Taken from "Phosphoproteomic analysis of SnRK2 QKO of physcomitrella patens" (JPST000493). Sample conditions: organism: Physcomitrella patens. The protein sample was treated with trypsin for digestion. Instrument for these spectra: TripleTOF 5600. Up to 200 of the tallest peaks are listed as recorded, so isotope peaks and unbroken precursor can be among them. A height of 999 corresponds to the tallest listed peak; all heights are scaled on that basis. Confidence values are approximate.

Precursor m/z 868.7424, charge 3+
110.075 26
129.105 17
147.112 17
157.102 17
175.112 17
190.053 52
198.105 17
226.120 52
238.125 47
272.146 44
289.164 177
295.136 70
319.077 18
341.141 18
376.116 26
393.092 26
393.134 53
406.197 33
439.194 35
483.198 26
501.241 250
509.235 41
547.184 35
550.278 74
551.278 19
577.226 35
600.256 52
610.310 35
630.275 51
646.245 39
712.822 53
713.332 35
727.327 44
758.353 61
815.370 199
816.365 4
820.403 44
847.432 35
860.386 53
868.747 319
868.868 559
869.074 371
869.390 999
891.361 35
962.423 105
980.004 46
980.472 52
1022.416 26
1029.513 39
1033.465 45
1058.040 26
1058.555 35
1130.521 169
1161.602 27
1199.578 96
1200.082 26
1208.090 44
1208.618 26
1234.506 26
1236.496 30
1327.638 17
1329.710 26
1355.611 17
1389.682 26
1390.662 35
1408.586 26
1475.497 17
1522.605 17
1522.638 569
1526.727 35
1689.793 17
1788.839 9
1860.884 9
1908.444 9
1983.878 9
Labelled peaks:
y1+: 147.112
b1+: 190.053
b3+: 376.116
b5+: 547.184
b6+: 646.245
y7+: 847.432
precursor+++: 868.747
precursor+++ iso1: 869.074
y18++: 980.004
y19++: 1029.513
y20++: 1058.040
y11+: 1161.602
y23-NH3++: 1199.578
y23-NH3++ iso1: 1200.082
y23++: 1208.090
y13+: 1389.682
y14+: 1526.727
y15+: 1689.793
y16+: 1788.839
Likeliest peptide: [Acetyl]-M[Oxidation]EGNGVVAVYHNNGSGLSENQNKK (0.99)
Modifications: acetylation on the N-terminus and oxidation on M1
Chemical formula: C107H170N34O40S
Monoisotopic mass: 2603.2034 Da
Error: +0.7 ppm
Measured neutral mass: 2603.205 Da